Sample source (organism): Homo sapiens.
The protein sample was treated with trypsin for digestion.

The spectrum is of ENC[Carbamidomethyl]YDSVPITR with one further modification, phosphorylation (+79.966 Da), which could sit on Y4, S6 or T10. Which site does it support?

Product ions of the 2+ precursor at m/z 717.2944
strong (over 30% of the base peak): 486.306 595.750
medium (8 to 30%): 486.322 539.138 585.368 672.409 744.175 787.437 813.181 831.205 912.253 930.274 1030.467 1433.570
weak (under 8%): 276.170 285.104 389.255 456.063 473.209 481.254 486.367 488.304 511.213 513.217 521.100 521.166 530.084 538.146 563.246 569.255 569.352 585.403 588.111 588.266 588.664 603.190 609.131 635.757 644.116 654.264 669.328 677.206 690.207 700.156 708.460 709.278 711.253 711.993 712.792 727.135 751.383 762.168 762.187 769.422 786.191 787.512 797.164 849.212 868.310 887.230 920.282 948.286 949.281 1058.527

Modified at Y4: ENC[Carbamidomethyl]Y[Phospho]DSVPITR. y_6 at 672.409, b_5 at 762.187 and y_7 at 787.437 will fit Y4 but will not fit S6. Checked against y_4 at 486.306, y_6 at 672.409 and y_7 at 787.437: Y4 fits, no fit for T10.

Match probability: 0.99
Fragment matches:
- 276.17: y_2
- 389.26: y_3
- 486.31: y_4
- 585.37: y_5
- 672.41: y_6
- 787.44: y_7
- 1030.47: y_8
- 595.75: y_9^2
- 762.19: b_5
- 849.21: b_6
- 948.29: b_7
- 769.42: y_7-H2O
- 744.18: b_5-H2O
- 831.21: b_6-H2O
- 930.27: b_7-H2O
- 949.28: b_7 isotope